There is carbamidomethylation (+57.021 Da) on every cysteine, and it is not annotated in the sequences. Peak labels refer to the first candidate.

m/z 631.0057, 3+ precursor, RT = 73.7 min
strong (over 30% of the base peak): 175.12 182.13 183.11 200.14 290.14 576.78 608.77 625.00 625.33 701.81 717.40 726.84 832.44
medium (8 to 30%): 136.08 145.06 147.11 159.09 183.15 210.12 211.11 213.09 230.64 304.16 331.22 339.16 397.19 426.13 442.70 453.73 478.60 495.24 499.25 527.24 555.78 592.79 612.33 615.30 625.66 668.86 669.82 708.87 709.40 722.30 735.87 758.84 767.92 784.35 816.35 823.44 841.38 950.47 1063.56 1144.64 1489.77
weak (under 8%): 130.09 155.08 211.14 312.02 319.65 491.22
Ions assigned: y1 = 175.12; internal PL-CO = 183.15; a2 = 200.14; b2-H2O = 210.12; b2-NH3 = 211.11; internal PL = 211.14; y2 = 290.14; b3-H2O = 339.16; y7²⁺ = 442.70; y8²⁺ = 499.25; y9²⁺ = 555.78; y10²⁺ = 612.33; precursor-H2O³⁺ = 625.00; precursor-NH3³⁺ = 625.33; y11²⁺ = 668.86; y12²⁺ = 717.40; y13²⁺ = 767.92; y14-H2O²⁺ = 823.44; y14²⁺ = 832.44
Assignment: QVETPLLILHGERDDR
Chance of being right: 0.99
Close rivals: n/a
Bonds covered: 10 of 15; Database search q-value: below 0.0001; Protein's organism: Bacillus atrophaeus; Neutral mass: 1889.995 Da; Order taken from the database: Q1-V2, H10-D14

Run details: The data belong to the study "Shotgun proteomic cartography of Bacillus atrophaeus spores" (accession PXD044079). Sample source (organism): Bacillus atrophaeus ATCC 9372. Recorded for this sample: strain: ATCC 9372; material: spores; extract: SDS-PAGE single band, trypsin digest. Enzyme: trypsin. The spectra were recorded on Q Exactive HF.